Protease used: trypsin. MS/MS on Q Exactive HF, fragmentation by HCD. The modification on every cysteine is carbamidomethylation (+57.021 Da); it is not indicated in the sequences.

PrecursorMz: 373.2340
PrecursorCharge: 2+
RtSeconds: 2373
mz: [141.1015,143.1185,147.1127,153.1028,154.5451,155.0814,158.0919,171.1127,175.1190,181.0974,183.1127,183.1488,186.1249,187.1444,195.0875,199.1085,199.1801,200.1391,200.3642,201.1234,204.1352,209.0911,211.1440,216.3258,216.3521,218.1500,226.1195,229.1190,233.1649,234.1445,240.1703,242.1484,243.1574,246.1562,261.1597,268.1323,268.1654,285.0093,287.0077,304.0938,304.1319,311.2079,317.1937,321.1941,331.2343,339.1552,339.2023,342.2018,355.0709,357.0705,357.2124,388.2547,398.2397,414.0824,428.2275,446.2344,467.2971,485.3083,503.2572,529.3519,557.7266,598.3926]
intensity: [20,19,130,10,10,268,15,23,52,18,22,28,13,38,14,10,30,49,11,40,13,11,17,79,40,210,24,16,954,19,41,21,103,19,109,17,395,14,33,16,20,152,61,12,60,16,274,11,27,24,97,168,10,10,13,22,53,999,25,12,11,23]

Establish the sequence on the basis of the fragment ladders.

The precursor appears at m/z 373.2340 with charge 2+; its neutral mass is 744.453 Da.

y series, C-terminal end first, starting from the mass of water plus a proton (19.018):
y1 147.1127: +128.0949 = K
y2 218.1500: +71.0373 = A
y3 331.2343: +113.0843 = L/I
y4 388.2547: +57.0204 = G
y5 485.3083: +97.0536 = P
y6 598.3926: +113.0843 = L/I
Final y -> MH+: 147.07 = F

Calculated mass 744.453 Da; matched peptide FLPGLAK. These steps cannot tell L from I.

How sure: secure, 99%
Explained peaks: 147.1127 is y1; 218.1500 is y2; 331.2343 is y3; 388.2547 is y4; 485.3083 is y5; 243.1574 is y5++; 598.3926 is y6; 261.1597 is b2; 200.1391 is y2-H2O; 201.1234 is y2-NH3; 233.1649 is a2; 143.1185 is internal-GL-CO; 155.0814 is internal-PG; 171.1127 is internal-GL; 183.1488 is internal-LP-CO; 211.1440 is internal-LP; 242.1484 is internal-GLA; 268.1654 is internal-LPG; 339.2023 is internal-PGLA